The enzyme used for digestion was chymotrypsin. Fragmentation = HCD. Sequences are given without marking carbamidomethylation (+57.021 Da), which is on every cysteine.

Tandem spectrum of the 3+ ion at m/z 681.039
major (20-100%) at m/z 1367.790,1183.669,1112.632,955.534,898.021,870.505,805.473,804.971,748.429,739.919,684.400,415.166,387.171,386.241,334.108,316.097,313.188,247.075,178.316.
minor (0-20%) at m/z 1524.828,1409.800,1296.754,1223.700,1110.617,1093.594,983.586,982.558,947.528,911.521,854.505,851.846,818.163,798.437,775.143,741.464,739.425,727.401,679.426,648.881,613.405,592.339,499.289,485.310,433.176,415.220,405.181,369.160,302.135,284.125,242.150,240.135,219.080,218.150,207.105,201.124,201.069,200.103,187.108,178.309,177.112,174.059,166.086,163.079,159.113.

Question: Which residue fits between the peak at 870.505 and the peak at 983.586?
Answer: That is a gap of 113.081, so it matches leucine or isoleucine (L/I) (residue mass 113.084).

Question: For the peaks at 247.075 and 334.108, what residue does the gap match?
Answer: Peak-to-peak difference 87.033; matches serine (S), residue mass 87.032.

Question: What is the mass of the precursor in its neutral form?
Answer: With 1.00728 as the proton mass, (m/z − 1.00728) × 3 = 2040.095 Da.

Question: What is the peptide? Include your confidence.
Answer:
1) MDSVIQALAELEQKVPAAK (prob. 0.99)

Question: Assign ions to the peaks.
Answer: 159.113 internal-SV-CO | 187.108 internal-SV | 200.103 internal-QA | 201.124 y2-NH3 | 218.150 y2 | 219.080 a2 | 240.135 internal-PAA | 242.150 internal-IQ | 247.075 b2 | 284.125 internal-DSV-H2O | 302.135 internal-DSV | 313.188 internal-IQA | 316.097 b3-H2O | 334.108 b3 | 386.241 y4 | 405.181 a4 | 415.166 b4-H2O | 415.220 internal-DSVI | 433.176 b4 | 485.310 y5 | 499.289 internal-LEQK | 592.339 y11++ | 613.405 y6 | 648.881 y12++ | 684.400 y13++ | 739.425 y14-H2O++ | 739.919 y14-NH3++ | 741.464 y7 | 748.429 y14++ | 804.971 y15++ | 805.473 y15++ M+1 | 854.505 y16++ | 870.505 y8 | 898.021 y17++ | 955.534 y18++ | 983.586 y9 | 1112.632 y10 | 1183.669 y11 | 1296.754 y12 | 1367.790 y13

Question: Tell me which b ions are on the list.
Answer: b2, b3 and b4.

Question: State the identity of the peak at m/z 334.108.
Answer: The ion b3 gives the peak at m/z 334.108; it corresponds to the first 3 residues (MDS), charge 1+.

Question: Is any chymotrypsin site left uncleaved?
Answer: Yes, 2: after L8 and L11.